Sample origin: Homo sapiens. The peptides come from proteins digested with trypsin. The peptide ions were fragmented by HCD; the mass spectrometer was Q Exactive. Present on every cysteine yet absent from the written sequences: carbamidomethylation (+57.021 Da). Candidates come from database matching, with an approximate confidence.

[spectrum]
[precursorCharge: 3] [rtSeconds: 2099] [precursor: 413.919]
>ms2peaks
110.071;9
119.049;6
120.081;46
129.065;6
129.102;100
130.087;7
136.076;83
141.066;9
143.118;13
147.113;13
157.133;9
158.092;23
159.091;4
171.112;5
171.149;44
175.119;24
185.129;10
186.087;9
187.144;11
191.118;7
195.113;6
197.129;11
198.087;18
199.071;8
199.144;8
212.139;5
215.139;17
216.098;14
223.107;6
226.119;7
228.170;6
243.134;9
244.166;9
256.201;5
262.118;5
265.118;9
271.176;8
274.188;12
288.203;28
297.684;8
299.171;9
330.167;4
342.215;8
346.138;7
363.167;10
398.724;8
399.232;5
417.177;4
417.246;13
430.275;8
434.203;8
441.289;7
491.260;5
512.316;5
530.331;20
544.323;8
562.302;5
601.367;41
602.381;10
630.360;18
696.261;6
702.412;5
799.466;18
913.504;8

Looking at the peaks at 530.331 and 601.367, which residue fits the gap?
The spacing of 71.036 matches alanine (A), whose residue mass is 71.037.

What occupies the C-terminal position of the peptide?
Arginine (R).

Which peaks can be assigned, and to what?
175.119 is y1 | 288.203 is y2 | 417.246 is y3 | 530.331 is y4 | 601.367 is y5 | 702.412 is y6 | 799.466 is y7 | 913.504 is y8 | 199.144 is b2 | 158.092 is y1-NH3 | 271.176 is y2-NH3 | 399.232 is y3-H2O | 512.316 is y4-H2O | 212.139 is b4-H2O^2 | 171.149 is a2 | 342.215 is int. VKN

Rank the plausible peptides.
VVKNPTALELR (99%)

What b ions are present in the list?
b2.

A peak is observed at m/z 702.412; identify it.
It is y6 at m/z 702.412: the last 6 residues (TALELR), charge 1+.

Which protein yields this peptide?
FRAS1-related extracellular matrix protein 1 (FREM1, Q5H8C1), residues 709 to 719.

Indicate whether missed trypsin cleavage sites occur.
1, C-terminal to K3.